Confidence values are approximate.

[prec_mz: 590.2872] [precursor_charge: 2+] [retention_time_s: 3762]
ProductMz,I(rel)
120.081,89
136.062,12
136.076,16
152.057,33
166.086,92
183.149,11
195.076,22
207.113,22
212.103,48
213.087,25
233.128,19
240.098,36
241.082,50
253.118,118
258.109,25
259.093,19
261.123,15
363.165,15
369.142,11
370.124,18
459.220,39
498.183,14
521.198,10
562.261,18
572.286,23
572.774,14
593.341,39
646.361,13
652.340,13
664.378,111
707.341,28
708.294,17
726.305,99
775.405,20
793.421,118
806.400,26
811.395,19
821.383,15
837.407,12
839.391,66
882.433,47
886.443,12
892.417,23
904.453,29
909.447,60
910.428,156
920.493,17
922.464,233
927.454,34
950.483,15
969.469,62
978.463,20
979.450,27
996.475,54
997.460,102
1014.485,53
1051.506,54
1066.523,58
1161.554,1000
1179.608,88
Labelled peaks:
- 166.086: y1 +F
- 253.118: y2 +S
- 593.341: y5 +RLA
- 664.378: y6 +A
- 793.421: y7 +E
- 922.464: y8 +E
- 1051.506: y9 +E
- 258.109: b2 +QE
- 927.454: b8
- 1014.485: b9 +S
- 775.405: y7-H2O
- 904.453: y8-H2O
- 240.098: b2-H2O
- 241.082: b2-NH3
- 369.142: b3-H2O
- 370.124: b3-NH3
- 498.183: b4-H2O
- 726.305: b6-NH3
- 363.165: b6-H2O(2+)
- 839.391: b7-NH3
- 909.447: b8-H2O
- 910.428: b8-NH3
- 996.475: b9-H2O
- 997.460: b9-NH3
- 259.093: internal EE
- 120.081: Imm-F
Match: QEEEARLASF
Assignment confidence: near certain
Elemental formula: C50H78N14O19; Calculated mass: 1178.5568 Da; Bond coverage: 7 of 9; Taxon: Homo sapiens; Observed mass: 1178.560 Da; Stretches of unproven order: R6-A8

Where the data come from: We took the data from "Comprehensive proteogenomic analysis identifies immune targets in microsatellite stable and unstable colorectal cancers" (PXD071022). Organism(s): Homo sapiens. The sample: material: primary tumor tissue (rectum); clinical group: rectum adenocarcinoma; extract: HLA class I peptides (W6/32 immunoprecipitation). Protease: none. These spectra were measured on Orbitrap Ascend.